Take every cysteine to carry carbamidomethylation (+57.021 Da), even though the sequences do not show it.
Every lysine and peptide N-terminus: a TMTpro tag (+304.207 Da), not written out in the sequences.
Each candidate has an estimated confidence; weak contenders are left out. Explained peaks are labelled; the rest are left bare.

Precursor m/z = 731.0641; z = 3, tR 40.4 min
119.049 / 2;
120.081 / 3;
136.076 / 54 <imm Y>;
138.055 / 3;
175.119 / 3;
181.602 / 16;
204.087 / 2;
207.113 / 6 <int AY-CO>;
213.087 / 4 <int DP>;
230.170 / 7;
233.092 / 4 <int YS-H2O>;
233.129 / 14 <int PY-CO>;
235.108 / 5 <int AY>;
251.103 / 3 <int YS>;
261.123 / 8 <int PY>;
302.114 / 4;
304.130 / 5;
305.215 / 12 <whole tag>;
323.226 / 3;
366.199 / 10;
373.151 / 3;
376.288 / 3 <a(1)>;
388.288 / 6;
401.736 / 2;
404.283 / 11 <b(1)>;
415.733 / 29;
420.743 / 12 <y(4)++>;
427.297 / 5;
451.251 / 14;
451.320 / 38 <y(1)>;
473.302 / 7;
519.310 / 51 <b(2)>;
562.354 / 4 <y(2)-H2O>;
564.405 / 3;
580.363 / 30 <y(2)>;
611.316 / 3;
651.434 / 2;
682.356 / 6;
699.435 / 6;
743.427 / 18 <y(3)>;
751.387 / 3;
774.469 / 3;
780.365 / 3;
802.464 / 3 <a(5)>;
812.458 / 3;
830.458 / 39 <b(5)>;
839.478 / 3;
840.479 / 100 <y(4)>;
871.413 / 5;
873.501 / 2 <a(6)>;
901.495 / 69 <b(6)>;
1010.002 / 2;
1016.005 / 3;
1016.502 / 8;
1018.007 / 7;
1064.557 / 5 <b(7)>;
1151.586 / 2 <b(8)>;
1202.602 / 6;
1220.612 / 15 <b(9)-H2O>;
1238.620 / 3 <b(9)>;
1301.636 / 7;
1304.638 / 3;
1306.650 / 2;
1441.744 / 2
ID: VDPDVAYSSIPYEK (confident, 99%)
Share of listed intensity explained: 72%
Backbone bonds with an ion: 11 of 13
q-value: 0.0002
Source protein: Leukotriene A-4 hydrolase (Lta4h, P24527)
Position in protein: 373-386
Protein's organism: Mus musculus
Observed mass: 2190.170 Da
Order not fixed by the main ion series: P3-V5

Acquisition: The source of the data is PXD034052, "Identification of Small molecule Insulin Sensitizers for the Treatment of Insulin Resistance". The sample was sourced from Mus musculus. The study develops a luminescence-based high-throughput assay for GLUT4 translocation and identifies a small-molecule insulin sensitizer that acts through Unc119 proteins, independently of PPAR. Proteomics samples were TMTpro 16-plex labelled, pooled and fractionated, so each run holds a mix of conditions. Sample conditions: multiplex: pooled TMTpro-16plex channels of mixed experimental conditions. For digestion, trypsin was used. Setup: Orbitrap Eclipse, HCD.